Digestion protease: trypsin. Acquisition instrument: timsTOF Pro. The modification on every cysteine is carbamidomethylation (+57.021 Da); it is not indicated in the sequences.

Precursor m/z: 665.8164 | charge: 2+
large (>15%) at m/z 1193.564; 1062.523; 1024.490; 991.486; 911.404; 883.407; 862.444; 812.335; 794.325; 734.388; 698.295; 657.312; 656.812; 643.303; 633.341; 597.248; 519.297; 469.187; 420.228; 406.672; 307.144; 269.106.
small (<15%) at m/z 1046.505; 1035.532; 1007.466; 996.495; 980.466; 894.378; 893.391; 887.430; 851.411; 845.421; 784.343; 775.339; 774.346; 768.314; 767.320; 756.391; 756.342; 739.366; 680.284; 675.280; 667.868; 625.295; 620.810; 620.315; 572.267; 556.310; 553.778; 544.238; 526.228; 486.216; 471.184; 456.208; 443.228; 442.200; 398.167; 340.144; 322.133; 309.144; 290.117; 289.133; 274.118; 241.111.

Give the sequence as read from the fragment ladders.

The precursor sits at m/z 665.8164 with charge 2+, so the neutral mass is 1329.618 Da.

Series: y; read from: C-terminus; start: water plus a proton (19.018):
y2 307.144: +288.126 = tentatively C(+57.02) + K, order unknown
y3 420.228: +113.084 = L/I
y4 519.297: +99.069 = V
y5 633.341: +114.044 = N
y6 734.388: +101.047 = T
y7 862.444: +128.056 = Q
y8 991.486: +129.042 = E
y9 1062.523: +71.037 = A
y10 1193.564: +131.041 = M
Subtract the last y ion from the whole peptide (MH+): 137.06 = H

b ions in order from the N-terminus, measured from a proton (1.007):
b2 269.106: +268.099 = tentatively H + M, order unknown
b3 340.144: +71.038 = A
b4 469.187: +129.043 = E
b5 597.248: +128.061 = Q
b6 698.295: +101.047 = T
b7 812.335: +114.040 = N
b8 911.404: +99.069 = V
b9 1024.490: +113.086 = L/I
From the last b ion to the whole peptide (MH+ - H2O): 288.12 = tentatively C(+57.02) + K, order unknown

These steps get as far as HMAEQTNVL<gap 288.126>, leaving the gaps open. I and L are not distinguished.

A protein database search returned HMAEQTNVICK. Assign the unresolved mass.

C[Carbamidomethyl]K accounts for the 288.126 gap (calc. 288.126).
Its calculated mass is 1329.617 Da, and the precursor gives 1329.618.

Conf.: 0.99
Annotation:
307.14 → y2
420.23 → y3
519.30 → y4
633.34 → y5
734.39 → y6
862.44 → y7
991.49 → y8
1062.52 → y9
1193.56 → y10
269.11 → b2
340.14 → b3
469.19 → b4
597.25 → b5
698.30 → b6
812.34 → b7
406.67 → b7^2
911.40 → b8
456.21 → b8^2
1024.49 → b9
289.13 → y2-18
290.12 → y2-17
845.42 → y7-17
322.13 → b3-18
680.28 → b6-18
794.33 → b7-18
893.39 → b8-18
894.38 → b8-17
1007.47 → b9-17
241.11 → a2
784.34 → a7
883.41 → a8
996.50 → a9
656.81 → prec-18^2
443.23 → QTNV internal
657.31 → prec-18^2 iso1